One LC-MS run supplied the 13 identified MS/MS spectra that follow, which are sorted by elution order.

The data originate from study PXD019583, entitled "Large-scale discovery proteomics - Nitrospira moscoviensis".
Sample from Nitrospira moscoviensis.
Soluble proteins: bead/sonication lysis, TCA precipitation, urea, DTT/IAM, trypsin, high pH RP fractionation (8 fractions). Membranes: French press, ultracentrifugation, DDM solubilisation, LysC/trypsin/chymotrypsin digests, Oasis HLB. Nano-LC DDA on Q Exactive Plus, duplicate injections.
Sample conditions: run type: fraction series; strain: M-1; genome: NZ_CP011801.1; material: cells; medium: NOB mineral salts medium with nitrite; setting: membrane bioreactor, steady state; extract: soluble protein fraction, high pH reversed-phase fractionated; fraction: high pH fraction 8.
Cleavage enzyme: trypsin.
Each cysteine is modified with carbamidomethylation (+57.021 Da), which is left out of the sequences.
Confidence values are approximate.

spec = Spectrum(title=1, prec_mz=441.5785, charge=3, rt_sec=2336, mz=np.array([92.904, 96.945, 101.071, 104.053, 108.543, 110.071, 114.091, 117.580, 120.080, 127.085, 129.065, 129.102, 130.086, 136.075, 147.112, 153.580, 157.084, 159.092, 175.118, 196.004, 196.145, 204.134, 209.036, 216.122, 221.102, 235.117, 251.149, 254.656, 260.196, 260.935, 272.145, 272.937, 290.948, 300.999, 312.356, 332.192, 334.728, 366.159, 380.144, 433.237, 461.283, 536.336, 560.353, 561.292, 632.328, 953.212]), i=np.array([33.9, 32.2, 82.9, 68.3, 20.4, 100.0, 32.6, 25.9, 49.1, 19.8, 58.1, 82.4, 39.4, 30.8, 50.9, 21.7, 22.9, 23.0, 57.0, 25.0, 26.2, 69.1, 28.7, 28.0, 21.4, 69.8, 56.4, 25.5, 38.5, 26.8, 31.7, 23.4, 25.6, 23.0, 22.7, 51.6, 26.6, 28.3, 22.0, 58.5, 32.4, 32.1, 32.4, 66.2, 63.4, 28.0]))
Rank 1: MPHLLVAGATGAGK
Certainty: 0.99
Not ruled out: nothing close
Monoisotopic mass: 1321.7176 Da | Share of listed intensity explained: 42% | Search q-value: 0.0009
Peak identities:
104.053,immonium M
110.071,immonium H
129.102,y1-H2O
130.086,y1-NH3
147.112,y1
204.134,y2
272.145,y7-H2O^2+
332.192,y4
366.159,b3
433.237,y5
461.283,PHLL internal
560.353,PHLLV internal
561.292,y7
632.328,y8

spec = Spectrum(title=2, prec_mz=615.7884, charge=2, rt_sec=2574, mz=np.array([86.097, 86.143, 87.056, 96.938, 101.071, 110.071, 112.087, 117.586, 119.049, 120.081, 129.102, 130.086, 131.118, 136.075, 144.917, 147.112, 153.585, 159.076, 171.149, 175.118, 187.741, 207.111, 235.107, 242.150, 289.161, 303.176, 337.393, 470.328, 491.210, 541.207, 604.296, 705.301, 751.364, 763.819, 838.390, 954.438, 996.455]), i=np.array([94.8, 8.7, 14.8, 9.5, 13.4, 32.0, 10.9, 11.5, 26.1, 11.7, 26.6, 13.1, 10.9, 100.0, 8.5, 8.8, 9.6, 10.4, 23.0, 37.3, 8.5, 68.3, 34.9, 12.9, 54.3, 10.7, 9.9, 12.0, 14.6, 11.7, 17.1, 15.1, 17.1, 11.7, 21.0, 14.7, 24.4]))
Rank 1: YASASFLSDNR
Certainty: 0.99
Not ruled out: nothing close
Monoisotopic mass: 1229.5677 Da | Share of listed intensity explained: 63% | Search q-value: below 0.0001
Peak identities:
86.097,immonium L/I
87.056,immonium N
112.087,immonium R-NH3
120.081,immonium F
136.075,immonium Y
159.076,AS internal
175.118,y1
207.111,a2
235.107,b2
289.161,y2
491.210,y4
604.296,y5
751.364,y6
838.390,y7
996.455,y9

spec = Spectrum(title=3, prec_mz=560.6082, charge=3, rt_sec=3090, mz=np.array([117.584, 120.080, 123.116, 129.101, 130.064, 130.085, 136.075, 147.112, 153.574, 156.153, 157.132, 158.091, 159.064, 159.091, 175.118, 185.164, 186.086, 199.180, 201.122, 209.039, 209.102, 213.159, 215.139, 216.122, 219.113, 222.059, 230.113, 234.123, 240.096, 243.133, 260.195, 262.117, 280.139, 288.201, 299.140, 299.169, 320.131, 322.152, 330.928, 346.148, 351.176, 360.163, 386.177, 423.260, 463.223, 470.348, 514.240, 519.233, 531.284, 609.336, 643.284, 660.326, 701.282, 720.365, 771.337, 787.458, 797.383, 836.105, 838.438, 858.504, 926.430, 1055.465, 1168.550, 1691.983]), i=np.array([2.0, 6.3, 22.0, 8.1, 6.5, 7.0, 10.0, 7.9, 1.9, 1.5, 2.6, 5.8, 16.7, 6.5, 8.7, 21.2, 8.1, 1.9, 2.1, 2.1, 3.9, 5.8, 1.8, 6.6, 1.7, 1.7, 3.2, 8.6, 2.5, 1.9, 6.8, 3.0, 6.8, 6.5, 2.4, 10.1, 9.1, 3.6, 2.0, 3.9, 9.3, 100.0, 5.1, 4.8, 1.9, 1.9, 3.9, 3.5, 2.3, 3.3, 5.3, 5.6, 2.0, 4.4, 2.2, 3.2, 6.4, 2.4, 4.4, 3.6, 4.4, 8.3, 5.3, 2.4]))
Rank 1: AAHAYEQATQWYLK
Certainty: 0.99
Not ruled out: nothing close
Monoisotopic mass: 1678.8104 Da | Share of listed intensity explained: 22% | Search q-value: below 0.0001
Peak identities:
129.101,y1-H2O
130.085,y1-NH3
136.075,immonium Y
147.112,y1
159.091,immonium W
260.195,y2
280.139,b3
351.176,b4
386.177,b7^2+
423.260,y3
514.240,b5
609.336,y4
643.284,b6
720.365,y5-NH3
771.337,b7
838.438,y6

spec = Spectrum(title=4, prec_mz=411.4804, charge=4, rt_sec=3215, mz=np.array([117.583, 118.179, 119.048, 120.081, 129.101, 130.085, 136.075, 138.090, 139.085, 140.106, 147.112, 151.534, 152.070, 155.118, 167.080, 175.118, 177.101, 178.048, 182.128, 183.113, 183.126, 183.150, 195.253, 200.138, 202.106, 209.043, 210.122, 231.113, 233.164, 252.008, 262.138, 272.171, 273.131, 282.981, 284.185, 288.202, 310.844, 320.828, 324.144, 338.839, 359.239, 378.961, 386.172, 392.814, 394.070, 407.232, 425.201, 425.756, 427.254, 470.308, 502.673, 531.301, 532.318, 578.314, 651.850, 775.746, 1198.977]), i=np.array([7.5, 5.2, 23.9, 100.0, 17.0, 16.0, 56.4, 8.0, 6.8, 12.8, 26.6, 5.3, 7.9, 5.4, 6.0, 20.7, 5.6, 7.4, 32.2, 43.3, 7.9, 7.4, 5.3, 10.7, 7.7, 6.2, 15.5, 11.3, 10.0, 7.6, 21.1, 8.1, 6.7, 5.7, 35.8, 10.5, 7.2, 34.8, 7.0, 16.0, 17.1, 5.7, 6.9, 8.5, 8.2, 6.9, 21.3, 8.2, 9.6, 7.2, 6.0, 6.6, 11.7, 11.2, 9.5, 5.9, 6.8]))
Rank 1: QVIFNLRPLHYDK
Certainty: 0.90
Not ruled out: nothing close
Monoisotopic mass: 1641.8991 Da | Share of listed intensity explained: 41% | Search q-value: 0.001
Peak identities:
120.081,immonium F
129.101,y1-H2O
130.085,y1-NH3
136.075,immonium Y
147.112,y1
200.138,a2
210.122,b2-H2O
262.138,y2
425.201,y3
427.254,b7-H2O^2+
531.301,FNLR internal
532.318,b9-H2O^2+
578.314,y9^2+
651.850,y10^2+

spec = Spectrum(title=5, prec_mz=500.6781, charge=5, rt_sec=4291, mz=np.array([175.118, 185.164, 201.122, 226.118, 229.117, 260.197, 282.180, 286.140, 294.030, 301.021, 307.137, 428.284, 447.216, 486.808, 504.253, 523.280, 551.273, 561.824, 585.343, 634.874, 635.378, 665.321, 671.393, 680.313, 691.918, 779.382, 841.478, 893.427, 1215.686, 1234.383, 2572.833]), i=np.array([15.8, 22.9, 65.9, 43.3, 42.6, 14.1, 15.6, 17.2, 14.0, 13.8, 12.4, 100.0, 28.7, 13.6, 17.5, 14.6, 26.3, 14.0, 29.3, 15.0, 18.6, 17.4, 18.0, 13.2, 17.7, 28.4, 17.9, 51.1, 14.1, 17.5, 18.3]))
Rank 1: VEWGHAVNPQLVADALKKDPAIK
Certainty: 0.90
Not ruled out: nothing close
Monoisotopic mass: 2498.3645 Da | Share of listed intensity explained: 63% | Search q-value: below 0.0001
Peak identities:
201.122,a2
226.118,PQ internal
229.117,b2
260.197,y2
282.180,PAI internal
286.140,VAD internal
428.284,y4
447.216,b8^2+
585.343,y11^2+
634.874,y12^2+
635.378,y12^2+ M+1
680.313,b6
779.382,b7
893.427,b8

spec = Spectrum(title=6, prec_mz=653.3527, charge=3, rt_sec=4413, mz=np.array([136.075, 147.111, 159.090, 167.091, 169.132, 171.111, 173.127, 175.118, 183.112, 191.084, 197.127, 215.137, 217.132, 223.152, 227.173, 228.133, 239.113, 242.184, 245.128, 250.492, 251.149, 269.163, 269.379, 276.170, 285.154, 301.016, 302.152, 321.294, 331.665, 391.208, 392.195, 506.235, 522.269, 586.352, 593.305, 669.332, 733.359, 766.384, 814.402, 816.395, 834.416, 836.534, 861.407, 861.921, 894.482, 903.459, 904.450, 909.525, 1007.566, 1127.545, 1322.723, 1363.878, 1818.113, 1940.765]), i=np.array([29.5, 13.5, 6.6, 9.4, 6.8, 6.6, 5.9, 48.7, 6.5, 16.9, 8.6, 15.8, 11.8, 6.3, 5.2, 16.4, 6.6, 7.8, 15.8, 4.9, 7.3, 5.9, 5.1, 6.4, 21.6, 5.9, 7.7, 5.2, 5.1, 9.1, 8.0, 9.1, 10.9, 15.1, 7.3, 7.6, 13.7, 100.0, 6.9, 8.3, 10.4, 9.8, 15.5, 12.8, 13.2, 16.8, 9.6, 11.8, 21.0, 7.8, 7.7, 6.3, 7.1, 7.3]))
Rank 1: ELGHSINTVLKPFFAER
Certainty: 0.90
Not ruled out: nothing close
Monoisotopic mass: 1957.0421 Da | Share of listed intensity explained: 38% | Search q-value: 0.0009
Peak identities:
175.118,y1
215.137,a2
392.195,PFF internal
506.235,b5-H2O
522.269,y4
669.332,y5
733.359,b7-H2O
766.384,y6
834.416,b8-H2O
894.482,y7
1007.566,y8

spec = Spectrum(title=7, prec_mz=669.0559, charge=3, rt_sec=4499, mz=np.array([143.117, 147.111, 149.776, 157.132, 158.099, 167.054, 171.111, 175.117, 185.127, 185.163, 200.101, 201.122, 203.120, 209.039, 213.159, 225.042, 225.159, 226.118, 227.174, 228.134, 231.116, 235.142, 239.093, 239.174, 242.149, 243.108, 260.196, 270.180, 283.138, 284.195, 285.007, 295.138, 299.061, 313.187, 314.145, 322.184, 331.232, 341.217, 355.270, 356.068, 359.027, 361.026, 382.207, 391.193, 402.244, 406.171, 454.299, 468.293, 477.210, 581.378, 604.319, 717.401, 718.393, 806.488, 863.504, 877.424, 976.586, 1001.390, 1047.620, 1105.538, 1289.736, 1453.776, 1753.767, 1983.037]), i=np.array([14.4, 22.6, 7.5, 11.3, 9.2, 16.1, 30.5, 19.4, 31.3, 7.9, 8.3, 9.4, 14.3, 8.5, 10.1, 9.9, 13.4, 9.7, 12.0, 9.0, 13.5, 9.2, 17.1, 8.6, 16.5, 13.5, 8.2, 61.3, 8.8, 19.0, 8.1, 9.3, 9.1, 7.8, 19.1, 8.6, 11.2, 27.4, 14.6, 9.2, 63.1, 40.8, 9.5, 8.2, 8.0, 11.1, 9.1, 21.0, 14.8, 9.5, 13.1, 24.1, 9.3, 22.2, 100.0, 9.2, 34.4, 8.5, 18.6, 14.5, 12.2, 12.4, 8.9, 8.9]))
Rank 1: LGVLAVYGGQAIGPQLHALK
Certainty: 0.99
Not ruled out: nothing close
Monoisotopic mass: 2004.1520 Da | Share of listed intensity explained: 49% | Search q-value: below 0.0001
Peak identities:
143.117,a2
147.111,y1
171.111,b2
242.149,AIG internal
243.108,GGQ internal
260.196,y2
270.180,b3
283.138,GPQ internal
284.195,VLA internal
313.187,QAI internal
314.145,GGQA internal
322.184,LHA internal
331.232,y3
341.217,GVLA internal
391.193,AVYG internal
406.171,YGGQ internal
454.299,b5
468.293,y4
581.378,y5
718.393,y14-NH3^2+
806.488,y7
863.504,y8
976.586,y9
1047.620,y10
1289.736,y13

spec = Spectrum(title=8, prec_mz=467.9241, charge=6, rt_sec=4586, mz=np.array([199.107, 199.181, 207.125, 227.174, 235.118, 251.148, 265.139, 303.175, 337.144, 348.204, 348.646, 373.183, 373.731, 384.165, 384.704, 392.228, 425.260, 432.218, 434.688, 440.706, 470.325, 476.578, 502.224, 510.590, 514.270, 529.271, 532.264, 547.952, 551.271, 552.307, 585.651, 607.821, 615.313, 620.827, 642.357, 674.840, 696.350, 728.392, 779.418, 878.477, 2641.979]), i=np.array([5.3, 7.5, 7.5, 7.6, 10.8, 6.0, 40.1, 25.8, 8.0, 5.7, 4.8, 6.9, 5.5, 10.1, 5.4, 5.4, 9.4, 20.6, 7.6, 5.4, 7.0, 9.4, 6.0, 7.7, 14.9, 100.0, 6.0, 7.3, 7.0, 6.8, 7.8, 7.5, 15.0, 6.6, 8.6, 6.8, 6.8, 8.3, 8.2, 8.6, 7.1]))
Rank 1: ATSGHGYGHAILSLPHLLVVHLPEAGR
Certainty: 0.90
Not ruled out: nothing close
Monoisotopic mass: 2801.5089 Da | Share of listed intensity explained: 56% | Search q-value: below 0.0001
Peak identities:
199.181,IL-CO internal
207.125,PH-CO internal
227.174,IL internal
235.118,PH internal
251.148,HL internal
265.139,y5^2+
303.175,y3
348.204,LPH internal
432.218,y4
434.688,b9^2+
529.271,y5
642.357,y6
779.418,y7
878.477,y8

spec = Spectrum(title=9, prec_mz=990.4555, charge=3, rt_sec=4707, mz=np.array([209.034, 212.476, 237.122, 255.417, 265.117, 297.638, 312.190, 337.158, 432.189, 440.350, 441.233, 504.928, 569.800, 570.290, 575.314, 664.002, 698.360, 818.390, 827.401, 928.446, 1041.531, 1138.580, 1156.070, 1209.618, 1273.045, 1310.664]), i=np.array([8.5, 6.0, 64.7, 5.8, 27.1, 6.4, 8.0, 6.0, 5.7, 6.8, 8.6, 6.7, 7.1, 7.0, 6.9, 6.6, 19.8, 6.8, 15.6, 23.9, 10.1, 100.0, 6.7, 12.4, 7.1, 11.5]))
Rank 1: TYAGGWENHPVSGSSETAPLTEFQTFR
Certainty: 0.90
Not ruled out: nothing close
Monoisotopic mass: 2968.3628 Da | Share of listed intensity explained: 78% | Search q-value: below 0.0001
Peak identities:
237.122,a2
265.117,b2
312.190,PLT internal
432.189,b5-H2O
441.233,PLTE internal
569.800,y9^2+
698.360,y5
827.401,y6
928.446,y7
1041.531,y8
1138.580,y9
1209.618,y10
1310.664,y11

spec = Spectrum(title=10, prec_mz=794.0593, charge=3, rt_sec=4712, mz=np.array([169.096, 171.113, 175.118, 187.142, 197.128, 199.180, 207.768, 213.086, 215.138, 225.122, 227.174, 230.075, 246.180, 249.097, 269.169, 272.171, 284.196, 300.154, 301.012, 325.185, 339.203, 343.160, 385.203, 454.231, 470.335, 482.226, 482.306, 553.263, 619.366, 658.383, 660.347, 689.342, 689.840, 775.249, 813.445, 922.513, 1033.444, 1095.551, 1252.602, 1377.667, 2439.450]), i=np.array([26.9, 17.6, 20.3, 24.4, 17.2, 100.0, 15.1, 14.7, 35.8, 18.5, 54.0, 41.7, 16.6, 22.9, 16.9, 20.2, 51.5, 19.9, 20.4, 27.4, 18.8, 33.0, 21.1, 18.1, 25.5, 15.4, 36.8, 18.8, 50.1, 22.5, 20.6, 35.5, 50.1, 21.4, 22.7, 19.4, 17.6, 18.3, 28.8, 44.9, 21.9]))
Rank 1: LLGVDNLYDPANMDMVHHVVK
Certainty: 0.90
Not ruled out: nothing close
Monoisotopic mass: 2379.1715 Da | Share of listed intensity explained: 43% | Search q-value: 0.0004
Peak identities:
199.180,a2
227.174,b2
246.180,y2
284.196,b3
343.160,DNL internal
482.306,y4
619.366,y5
689.342,y12^2+
689.840,y12^2+ M+1
1095.551,y9
1377.667,y12

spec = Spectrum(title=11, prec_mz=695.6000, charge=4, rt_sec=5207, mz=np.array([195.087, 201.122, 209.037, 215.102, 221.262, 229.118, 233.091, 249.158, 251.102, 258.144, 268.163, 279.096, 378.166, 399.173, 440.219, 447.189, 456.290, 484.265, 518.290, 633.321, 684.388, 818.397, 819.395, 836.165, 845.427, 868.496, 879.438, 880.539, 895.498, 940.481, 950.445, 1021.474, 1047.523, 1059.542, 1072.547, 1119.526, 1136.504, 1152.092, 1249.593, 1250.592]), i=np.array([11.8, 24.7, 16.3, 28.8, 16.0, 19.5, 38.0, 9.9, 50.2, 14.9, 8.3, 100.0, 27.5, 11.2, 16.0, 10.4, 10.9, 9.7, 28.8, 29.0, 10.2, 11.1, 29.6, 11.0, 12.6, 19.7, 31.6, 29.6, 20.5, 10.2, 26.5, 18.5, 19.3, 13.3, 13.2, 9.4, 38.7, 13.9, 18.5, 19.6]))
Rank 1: YDVVSVGQLDKVQVIDAMWDNKEK
Certainty: 0.90
Not ruled out: nothing close
Monoisotopic mass: 2778.3898 Da | Share of listed intensity explained: 57% | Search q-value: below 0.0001
Peak identities:
201.122,LD-CO internal
215.102,DV internal
229.118,LD internal
251.102,a2
258.144,y2-H2O
279.096,b2
378.166,b3
518.290,y4
633.321,y5
819.395,y6
950.445,y7
1021.474,y8
1136.504,y9
1152.092,y20^2+
1249.593,y10
1250.592,y10 M+1

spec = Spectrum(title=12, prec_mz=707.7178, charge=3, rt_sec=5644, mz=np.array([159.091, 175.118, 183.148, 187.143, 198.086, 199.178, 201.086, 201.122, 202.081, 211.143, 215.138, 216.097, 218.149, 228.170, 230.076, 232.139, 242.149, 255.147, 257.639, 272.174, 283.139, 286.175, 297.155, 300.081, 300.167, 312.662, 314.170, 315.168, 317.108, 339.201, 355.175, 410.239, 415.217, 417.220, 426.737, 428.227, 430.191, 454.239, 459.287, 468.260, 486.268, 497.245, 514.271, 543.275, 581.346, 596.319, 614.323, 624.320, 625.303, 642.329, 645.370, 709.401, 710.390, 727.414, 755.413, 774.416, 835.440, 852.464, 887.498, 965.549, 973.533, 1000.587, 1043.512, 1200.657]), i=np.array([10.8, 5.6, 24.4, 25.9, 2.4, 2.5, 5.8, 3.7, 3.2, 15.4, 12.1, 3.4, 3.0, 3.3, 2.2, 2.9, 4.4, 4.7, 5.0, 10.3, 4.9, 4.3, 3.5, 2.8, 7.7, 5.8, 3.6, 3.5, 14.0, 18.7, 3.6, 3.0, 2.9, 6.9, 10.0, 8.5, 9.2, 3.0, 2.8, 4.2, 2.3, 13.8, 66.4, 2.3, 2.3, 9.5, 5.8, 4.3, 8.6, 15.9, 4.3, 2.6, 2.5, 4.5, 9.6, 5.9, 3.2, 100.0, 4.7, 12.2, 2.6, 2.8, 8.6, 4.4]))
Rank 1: WLQSVISNDILPLQPGQGR
Certainty: 0.99
Not ruled out: nothing close
Monoisotopic mass: 2120.1378 Da | Share of listed intensity explained: 76% | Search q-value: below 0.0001
Peak identities:
159.091,immonium W
175.118,y1
183.148,LP-CO internal
198.086,QS-H2O internal
201.122,IS internal
202.081,SN internal
211.143,LP internal
216.097,QS internal
230.076,ND internal
232.139,y2
242.149,LQ internal
257.639,y5^2+
272.174,a2
283.139,QPG internal
300.167,b2
317.108,SND internal
339.201,PLQ internal
417.220,y4
426.737,y8^2+
428.227,b3
430.191,ISND internal
497.245,b4-H2O
514.271,y5
596.319,b5-H2O
614.323,b5
625.303,y6-NH3
642.329,y6
709.401,b6-H2O
710.390,b6-NH3
727.414,b6
755.413,y7
835.440,y8-NH3
852.464,y8
965.549,y9
1043.512,b9

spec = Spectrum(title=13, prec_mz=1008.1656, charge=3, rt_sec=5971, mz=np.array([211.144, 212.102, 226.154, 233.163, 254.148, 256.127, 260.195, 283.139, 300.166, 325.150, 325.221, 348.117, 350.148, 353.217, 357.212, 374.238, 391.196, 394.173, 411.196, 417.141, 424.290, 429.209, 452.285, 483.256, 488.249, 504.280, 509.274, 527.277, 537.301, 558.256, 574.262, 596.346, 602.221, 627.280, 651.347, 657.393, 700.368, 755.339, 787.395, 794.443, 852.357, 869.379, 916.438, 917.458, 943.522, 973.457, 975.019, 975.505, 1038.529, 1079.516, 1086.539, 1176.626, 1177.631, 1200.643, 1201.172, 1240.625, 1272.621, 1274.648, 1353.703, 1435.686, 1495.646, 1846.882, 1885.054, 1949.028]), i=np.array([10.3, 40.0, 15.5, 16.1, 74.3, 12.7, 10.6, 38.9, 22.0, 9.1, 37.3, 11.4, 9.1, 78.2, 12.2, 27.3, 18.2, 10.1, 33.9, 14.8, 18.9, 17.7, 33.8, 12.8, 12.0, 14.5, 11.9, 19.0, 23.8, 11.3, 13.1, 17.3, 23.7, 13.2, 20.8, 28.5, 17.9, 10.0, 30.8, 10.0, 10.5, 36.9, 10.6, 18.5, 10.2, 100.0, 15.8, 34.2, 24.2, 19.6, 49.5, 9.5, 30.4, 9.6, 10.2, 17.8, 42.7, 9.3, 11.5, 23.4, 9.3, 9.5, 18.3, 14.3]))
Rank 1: FIKDFPGTSLAPNAQYWLGESYYNLK
Certainty: 0.99
Not ruled out: nothing close
Monoisotopic mass: 3021.4913 Da | Share of listed intensity explained: 41% | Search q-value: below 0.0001
Peak identities:
233.163,a2
256.127,PGT internal
260.195,y2
283.139,APN internal
357.212,y3-NH3
374.238,y3
391.196,KDF internal
411.196,PNAQ internal
488.249,b9-H2O^2+
504.280,b4
527.277,PGTSLA internal
537.301,y4
574.262,PNAQY internal
651.347,b5
700.368,y5
787.395,y6
916.438,y7
973.457,y8
1086.539,y9
1177.631,b11
1272.621,y10
1435.686,y11